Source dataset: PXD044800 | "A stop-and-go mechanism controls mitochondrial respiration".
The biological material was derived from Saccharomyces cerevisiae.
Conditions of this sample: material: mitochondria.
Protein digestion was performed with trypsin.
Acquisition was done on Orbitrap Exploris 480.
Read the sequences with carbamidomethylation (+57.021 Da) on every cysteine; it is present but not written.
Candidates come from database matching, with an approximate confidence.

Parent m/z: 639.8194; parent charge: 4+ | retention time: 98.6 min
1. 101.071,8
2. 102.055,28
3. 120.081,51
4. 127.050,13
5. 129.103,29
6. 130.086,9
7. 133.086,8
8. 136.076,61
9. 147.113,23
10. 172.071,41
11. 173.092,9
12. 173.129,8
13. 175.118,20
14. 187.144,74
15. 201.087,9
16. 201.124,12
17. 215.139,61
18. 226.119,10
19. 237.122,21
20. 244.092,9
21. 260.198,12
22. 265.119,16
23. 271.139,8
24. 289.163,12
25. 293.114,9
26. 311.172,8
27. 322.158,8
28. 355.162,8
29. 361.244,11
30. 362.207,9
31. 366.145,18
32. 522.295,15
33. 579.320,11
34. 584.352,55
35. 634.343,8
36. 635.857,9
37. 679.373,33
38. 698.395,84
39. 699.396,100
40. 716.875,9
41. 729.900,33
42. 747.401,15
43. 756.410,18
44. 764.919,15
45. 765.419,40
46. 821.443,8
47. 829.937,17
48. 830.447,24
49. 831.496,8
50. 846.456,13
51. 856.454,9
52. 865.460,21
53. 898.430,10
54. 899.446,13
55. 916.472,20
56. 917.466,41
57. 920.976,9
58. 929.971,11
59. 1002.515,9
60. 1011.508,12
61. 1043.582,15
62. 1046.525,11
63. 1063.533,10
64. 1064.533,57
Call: GNVTYYEAEATSINPDRNTVTIK, 99%
Modified residues: none
Error: -0.7 ppm
Share of listed intensity explained: 36%
Bond coverage: 16 of 22
Organism: Saccharomyces cerevisiae
Measured neutral mass: 2555.248 Da
Order taken from the database: G1-N2, T4-Y5, P15-D16, R17-V20
Fragment matches:
m/z 147.11: y1
m/z 260.20: y2
m/z 361.24: y3
m/z 831.50: y7
m/z 1043.58: y9
m/z 522.30: y9^2
m/z 579.32: y10^2
m/z 635.86: y11^2
m/z 679.37: y12^2
m/z 729.90: y13^2
m/z 765.42: y14^2
m/z 829.94: y15^2
m/z 865.46: y16^2
m/z 929.97: y17^2
m/z 1011.51: y18^2
m/z 172.07: b2
m/z 271.14: b3
m/z 129.10: y1-18
m/z 130.09: y1-17
m/z 756.41: y14-18^2
m/z 856.45: y16-18^2
m/z 920.98: y17-18^2
m/z 1002.52: y18-18^2
m/z 355.16: b4-17
m/z 102.06: Imm-E
m/z 136.08: Imm-Y